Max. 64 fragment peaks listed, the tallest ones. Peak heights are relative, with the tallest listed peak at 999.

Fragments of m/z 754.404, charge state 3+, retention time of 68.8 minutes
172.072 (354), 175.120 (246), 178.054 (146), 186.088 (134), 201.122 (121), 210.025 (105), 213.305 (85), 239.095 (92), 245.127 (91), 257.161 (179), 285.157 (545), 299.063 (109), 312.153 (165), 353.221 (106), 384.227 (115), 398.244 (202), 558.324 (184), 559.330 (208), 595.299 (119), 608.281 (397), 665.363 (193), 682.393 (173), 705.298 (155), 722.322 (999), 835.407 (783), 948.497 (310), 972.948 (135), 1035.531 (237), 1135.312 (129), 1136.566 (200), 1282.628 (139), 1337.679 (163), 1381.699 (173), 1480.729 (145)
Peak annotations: y1 +R = 175.120, y5 = 608.281, y6 +N = 722.322, y7 +I = 835.407, y8 +L = 948.497, y9 +S = 1035.531, y10 +T = 1136.566, y14 = 1480.729, b2 +GN = 172.072, b3 +L = 285.157, b4 +L = 398.244, b7 +ANV = 682.393, y6-NH3 = 705.298, b7-NH3 = 665.363, a3 = 257.161, internal AN = 186.088, internal VT = 201.122, internal ANVV = 384.227
Possible identities:
* GNLLANVVVTGSTSLINGFNDR, very high
Explained intensity: 72% | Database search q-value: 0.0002 | Measured neutral mass: 2260.190 Da | Order not fixed by the main ion series: G1-N2, A5-V7, V9-S12, G18-D21

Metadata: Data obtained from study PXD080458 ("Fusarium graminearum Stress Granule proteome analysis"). The sample was sourced from Fusarium graminearum. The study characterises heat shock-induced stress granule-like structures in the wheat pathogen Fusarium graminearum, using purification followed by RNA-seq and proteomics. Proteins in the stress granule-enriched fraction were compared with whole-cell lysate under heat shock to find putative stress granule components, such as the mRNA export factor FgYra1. Experimental condition: extract: stress granule-enriched fraction. The proteins had been digested by trypsin. Instrument of acquisition: Q Exactive.